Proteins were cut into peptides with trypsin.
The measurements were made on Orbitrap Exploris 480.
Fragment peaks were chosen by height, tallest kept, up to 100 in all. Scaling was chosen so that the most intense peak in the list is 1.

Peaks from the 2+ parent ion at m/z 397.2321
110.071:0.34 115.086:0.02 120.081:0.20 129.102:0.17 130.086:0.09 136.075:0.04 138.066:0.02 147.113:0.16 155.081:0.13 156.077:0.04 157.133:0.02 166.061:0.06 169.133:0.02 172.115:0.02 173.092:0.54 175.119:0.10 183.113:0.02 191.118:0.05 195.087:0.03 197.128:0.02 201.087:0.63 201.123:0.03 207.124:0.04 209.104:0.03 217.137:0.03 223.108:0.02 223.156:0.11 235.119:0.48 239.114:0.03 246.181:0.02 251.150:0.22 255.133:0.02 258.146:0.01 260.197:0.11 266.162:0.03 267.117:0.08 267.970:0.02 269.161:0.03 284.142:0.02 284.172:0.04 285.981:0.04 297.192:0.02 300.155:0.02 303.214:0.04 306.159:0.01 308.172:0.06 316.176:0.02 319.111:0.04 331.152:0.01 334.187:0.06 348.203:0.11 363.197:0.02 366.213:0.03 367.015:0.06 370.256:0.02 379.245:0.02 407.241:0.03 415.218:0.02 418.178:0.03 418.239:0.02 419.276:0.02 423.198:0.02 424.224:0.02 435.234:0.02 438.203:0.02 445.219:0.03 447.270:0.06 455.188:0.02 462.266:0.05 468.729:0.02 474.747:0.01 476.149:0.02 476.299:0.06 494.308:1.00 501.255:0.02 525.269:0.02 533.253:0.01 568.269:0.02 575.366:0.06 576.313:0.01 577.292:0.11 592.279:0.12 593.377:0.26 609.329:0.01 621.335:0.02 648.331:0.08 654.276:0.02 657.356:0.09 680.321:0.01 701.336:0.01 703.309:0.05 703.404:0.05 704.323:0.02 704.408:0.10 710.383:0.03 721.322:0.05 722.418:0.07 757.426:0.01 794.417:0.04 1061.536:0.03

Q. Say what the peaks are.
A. 110.071 (H immonium); 129.102 (y1-H2O); 130.086 (y1-NH3); 147.113 (y1); 169.133 (internal-VP-CO); 173.092 (a2); 197.128 (internal-VP); 201.087 (b2); 207.124 (internal-PH-CO); 223.156 (internal-HL-CO); 235.119 (internal-PH); 251.150 (internal-HL); 260.197 (y2); 297.192 (y5++); 300.155 (b3); 334.187 (internal-VPH); 348.203 (internal-PHL); 379.245 (y3-H2O); 447.270 (internal-VPHL); 476.299 (y4-H2O); 494.308 (y4); 593.377 (y5); 704.408 (y6-H2O); 722.418 (y6)

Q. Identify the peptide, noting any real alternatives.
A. AEVPHLK
How sure: 95%
Probably co-isolated: FADVTSR (2+), giving 175.119 (y1); 363.197 (y3); 462.266 (y4); 577.292 (y5); 648.331 (y6)